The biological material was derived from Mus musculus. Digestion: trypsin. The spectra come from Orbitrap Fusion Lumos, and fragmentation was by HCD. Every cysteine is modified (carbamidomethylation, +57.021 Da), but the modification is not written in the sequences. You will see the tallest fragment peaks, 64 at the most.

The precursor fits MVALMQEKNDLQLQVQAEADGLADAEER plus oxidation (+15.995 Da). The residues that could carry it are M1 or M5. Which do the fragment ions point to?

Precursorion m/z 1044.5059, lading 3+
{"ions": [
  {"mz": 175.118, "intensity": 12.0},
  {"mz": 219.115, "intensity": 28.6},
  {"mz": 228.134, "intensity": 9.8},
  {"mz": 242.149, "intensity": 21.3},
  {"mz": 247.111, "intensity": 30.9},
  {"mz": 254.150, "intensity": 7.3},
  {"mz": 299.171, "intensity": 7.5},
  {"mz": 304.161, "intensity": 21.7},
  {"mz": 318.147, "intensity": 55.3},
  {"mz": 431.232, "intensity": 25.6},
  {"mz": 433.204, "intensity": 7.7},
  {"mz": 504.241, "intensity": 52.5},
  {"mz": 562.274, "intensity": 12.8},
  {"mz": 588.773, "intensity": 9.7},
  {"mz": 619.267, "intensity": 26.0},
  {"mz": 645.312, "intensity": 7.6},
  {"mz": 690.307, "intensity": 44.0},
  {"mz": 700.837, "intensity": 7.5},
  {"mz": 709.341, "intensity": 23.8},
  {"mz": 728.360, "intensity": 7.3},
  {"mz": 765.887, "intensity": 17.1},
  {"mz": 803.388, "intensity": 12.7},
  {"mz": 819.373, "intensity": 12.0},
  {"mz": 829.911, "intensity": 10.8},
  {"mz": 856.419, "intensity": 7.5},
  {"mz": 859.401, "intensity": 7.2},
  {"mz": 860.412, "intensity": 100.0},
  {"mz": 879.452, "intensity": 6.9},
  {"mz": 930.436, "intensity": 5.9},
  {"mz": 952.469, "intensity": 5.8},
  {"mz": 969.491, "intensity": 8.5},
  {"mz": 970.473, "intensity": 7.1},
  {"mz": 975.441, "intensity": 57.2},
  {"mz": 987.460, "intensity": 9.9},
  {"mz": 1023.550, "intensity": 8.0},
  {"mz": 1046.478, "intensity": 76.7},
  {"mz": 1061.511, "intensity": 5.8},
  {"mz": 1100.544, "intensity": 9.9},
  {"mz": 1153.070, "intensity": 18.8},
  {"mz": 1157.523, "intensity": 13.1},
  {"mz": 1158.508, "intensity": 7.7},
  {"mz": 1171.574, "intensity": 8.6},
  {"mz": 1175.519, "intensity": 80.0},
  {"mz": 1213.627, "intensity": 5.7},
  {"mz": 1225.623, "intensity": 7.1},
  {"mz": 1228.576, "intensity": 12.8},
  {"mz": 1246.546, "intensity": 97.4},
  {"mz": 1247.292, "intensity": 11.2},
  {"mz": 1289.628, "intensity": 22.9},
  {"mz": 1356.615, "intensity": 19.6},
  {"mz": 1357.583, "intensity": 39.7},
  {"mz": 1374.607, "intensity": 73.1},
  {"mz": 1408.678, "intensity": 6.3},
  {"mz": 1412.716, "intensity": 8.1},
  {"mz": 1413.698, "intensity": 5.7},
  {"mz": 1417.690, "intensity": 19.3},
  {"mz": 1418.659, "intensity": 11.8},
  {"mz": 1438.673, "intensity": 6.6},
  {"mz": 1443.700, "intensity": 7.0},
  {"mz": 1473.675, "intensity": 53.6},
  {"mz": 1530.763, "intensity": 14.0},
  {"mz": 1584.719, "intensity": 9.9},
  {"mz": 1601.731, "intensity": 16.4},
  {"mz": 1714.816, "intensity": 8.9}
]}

b2 at 247.111, b3 at 318.147 and b4 at 431.232 will fit M1 but will not fit M5. The modified site is M1, giving M(ox)VALMQEKNDLQLQVQAEADGLADAEER.

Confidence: 99%
Explained peaks:
| m/z | ion |
|---|---|
| 175.118 | y1 |
| 219.115 | a2 |
| 228.134 | QV internal |
| 242.149 | LQ internal |
| 247.111 | b2 |
| 254.150 | b3-CH4SO |
| 299.171 | VQA internal |
| 304.161 | y2 |
| 318.147 | b3 |
| 431.232 | b4 |
| 433.204 | y3 |
| 504.241 | y4 |
| 562.274 | b5 |
| 588.773 | b10++ |
| 619.267 | y5 |
| 645.312 | b11++ |
| 690.307 | y6 |
| 700.837 | b12-NH3++ |
| 709.341 | b12++ |
| 765.887 | b13++ |
| 803.388 | y7 |
| 819.373 | b7 |
| 829.911 | b14++ |
| 860.412 | y8 |
| 879.452 | b15++ |
| 930.436 | b8-NH3 |
| 969.491 | y18-H2O++ |
| 970.473 | b17-NH3++ |
| 975.441 | y9 |
| 1046.478 | y10 |
| 1061.511 | b9 |
| 1157.523 | y11-H2O |
| 1158.508 | b10-H2O |
| 1175.519 | y11 |
| 1225.623 | b11-CH4SO |
| 1246.546 | y12 |
| 1289.628 | b11 |
| 1356.615 | y13-H2O |
| 1357.583 | y13-NH3 |
| 1374.607 | y13 |
| 1417.690 | b12 |
| 1473.675 | y14 |
| 1530.763 | b13 |
| 1584.719 | y15-NH3 |
| 1601.731 | y15 |
| 1714.816 | y16 |